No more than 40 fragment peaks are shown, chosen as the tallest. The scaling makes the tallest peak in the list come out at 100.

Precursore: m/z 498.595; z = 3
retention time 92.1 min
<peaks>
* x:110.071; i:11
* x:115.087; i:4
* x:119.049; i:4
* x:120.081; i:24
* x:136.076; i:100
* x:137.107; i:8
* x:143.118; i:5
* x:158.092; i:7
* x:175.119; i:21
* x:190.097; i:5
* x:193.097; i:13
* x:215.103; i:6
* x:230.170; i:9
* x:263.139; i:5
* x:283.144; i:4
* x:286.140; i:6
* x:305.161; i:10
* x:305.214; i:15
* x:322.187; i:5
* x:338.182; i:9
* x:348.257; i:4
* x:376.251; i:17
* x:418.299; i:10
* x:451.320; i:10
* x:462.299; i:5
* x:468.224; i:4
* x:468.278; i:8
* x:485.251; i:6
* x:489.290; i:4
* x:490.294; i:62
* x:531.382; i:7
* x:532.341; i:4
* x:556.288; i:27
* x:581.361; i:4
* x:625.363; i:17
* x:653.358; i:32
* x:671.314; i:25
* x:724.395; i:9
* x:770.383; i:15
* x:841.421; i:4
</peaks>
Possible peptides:
#1 [+304.2071]-ANYAVDAYFR, confident
Backbone bonds with an ion: 9 of 9
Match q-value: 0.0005
Annotation:
- F immonium, 120.081
- Y immonium, 136.076
- y1-NH3, 158.092
- y1, 175.119
- int VD, 215.103
- int AVD, 286.140
- y2-NH3, 305.161
- cleaved tag, 305.214
- y2, 322.187
- a1, 348.257
- b1, 376.251
- a2, 462.299
- y3-NH3, 468.224
- y3, 485.251
- b2, 490.294
- y4, 556.288
- a3, 625.363
- b3, 653.358
- y5, 671.314
- b4, 724.395
- y6, 770.383
- y7, 841.421

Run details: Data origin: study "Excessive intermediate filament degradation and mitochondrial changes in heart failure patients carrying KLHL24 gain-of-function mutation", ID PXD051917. organism=Homo sapiens. The digesting enzyme was trypsin. Data were collected with HCD fragmentation on Orbitrap Exploris 480.